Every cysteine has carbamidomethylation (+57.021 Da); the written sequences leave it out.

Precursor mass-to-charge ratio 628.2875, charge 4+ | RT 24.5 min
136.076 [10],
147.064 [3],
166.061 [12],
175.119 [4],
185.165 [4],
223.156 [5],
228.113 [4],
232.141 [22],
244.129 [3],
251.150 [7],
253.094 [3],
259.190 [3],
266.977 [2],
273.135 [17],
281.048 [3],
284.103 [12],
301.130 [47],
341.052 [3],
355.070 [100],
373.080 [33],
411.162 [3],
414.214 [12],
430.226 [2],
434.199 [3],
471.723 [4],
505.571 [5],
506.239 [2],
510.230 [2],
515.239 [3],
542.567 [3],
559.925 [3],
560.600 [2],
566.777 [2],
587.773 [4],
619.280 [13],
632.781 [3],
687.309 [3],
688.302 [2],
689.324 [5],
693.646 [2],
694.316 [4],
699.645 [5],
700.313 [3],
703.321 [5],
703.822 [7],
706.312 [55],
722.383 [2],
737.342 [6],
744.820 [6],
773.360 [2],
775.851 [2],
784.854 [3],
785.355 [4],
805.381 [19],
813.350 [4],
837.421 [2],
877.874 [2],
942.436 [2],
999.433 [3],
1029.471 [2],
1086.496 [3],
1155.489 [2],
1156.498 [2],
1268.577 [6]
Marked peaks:
175.119 y1
232.141 y2
434.199 y4
619.280 y6
706.312 y7
805.381 y8
942.436 y9
471.723 y9++
1029.471 y10
515.239 y10++
1086.496 y11
687.309 y14++
744.820 y15++
813.350 y16++
542.567 y16+++
877.874 y17++
999.433 y19++
699.645 y20+++
737.342 y21+++
301.130 b2
414.214 b3
784.854 b14++
688.302 y7-H2O
506.239 y10-H2O++
703.822 b12-H2O++
775.851 b14-H2O++
273.135 a2
223.156 int HL-CO
244.129 int DK
251.150 int HL
253.094 int HD
411.162 int HDSA
510.230 int DKEH
136.076 imm. Y
785.355 b14++ isotope
Interpretation: YHLVDKEHDSAEGSHVSGQSN(+0.98)GR (0.99)
Modifications: deamidation on N21
Backbone bonds with an ion: 16 of 22
Source protein: Protein argonaute-3 (AGO3, Q9H9G7)
Position in protein: 816-838
Organism: Homo sapiens
Precursor neutral mass: 2509.121 Da
Order not shown by the fragments: Y1-H2, D5-K6, S10-E12, G18-Q19, S20-N21

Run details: Organism(s): Homo sapiens. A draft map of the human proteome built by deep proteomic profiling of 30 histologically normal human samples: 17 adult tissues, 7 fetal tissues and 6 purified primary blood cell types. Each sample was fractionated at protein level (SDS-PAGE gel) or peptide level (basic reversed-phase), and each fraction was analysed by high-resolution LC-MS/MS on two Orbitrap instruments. The sample: clinical group: histologically normal; time: fetal; material: ovary; extract: SDS-PAGE gel protein fractionation; method: gel fractionation, LTQ Orbitrap Velos; fraction: 08. The protein sample was treated with trypsin for digestion. Precursor fragmentation: HCD.